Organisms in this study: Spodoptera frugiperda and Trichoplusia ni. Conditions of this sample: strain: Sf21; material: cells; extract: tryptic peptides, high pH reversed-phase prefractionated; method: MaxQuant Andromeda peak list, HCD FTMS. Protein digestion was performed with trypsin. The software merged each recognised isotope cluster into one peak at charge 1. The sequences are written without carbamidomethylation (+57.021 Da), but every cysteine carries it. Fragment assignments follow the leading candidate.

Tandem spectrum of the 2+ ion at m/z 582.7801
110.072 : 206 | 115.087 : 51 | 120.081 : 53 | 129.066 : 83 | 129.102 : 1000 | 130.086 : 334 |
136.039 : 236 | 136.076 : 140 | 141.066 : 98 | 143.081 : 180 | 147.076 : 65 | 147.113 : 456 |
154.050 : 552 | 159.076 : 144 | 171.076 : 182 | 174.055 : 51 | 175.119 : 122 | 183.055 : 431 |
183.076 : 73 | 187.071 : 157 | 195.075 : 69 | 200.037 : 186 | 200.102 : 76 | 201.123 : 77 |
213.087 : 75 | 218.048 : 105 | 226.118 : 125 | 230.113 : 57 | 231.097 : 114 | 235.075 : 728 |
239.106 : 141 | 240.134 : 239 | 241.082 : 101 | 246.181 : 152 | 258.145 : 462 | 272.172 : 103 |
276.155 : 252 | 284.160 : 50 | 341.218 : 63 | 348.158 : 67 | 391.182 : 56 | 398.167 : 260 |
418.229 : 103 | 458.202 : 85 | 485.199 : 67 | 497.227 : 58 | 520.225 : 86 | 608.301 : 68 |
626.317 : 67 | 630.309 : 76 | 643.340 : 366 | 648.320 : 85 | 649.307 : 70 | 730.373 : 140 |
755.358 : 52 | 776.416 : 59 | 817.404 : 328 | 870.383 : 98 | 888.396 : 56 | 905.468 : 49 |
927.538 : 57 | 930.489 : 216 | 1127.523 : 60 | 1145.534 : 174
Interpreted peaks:
mz,ion
147.113,y1 +K
246.181,y2 +V
418.229,y4 +GD
643.340,y6 +PQ
730.373,y7 +S
817.404,y8 +S
930.489,y9 +I
235.075,b2 +SM[Oxidation]
348.158,b3 +I
129.102,y1-H2O
130.086,y1-NH3
626.317,y6-NH3
171.076,b2-CH4SO
284.160,b3-CH4SO
398.167,PQGD internal
Hits: {"SM[Oxidation]ISSPQGDVK": 0.99}
Formula: C47H81N13O19S
Calculated mass: 1163.5492 Da
Matched intensity: 42%
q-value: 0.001
Neutral mass: 1163.546 Da